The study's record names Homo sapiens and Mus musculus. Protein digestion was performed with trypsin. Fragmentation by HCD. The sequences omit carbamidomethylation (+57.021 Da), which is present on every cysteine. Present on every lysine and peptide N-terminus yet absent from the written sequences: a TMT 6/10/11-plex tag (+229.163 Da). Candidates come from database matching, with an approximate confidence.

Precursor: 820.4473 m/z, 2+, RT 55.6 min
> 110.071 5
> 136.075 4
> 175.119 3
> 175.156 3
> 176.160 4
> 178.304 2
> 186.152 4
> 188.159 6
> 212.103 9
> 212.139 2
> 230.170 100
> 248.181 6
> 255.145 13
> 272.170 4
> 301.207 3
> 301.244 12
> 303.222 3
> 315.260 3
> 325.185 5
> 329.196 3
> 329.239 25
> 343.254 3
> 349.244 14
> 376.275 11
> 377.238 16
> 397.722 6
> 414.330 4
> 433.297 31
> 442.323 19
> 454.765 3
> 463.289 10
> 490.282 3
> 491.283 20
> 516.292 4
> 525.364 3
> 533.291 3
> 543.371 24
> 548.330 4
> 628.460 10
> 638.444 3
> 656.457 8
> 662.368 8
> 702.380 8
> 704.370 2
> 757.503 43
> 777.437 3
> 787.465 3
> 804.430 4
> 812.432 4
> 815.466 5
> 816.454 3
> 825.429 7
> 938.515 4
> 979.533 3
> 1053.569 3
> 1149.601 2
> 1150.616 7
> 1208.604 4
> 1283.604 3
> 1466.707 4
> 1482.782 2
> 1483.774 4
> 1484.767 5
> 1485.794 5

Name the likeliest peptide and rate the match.
FNPNLYNDGK
Chance of being right: 0.99

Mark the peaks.
136.08: Y immonium | 230.17: tag ion | 325.19: int. PNL | 349.24: a1 | 376.28: y1 | 377.24: b1 | 433.30: y2 | 463.29: a2 | 491.28: b2 | 548.33: y3 | 662.37: y4 | 702.38: b4 | 787.47: a5 | 815.47: b5 | 825.43: y5 | 938.52: y6 | 1149.60: y8

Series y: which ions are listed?
y1, y2, y3, y4, y5, y6 and y8.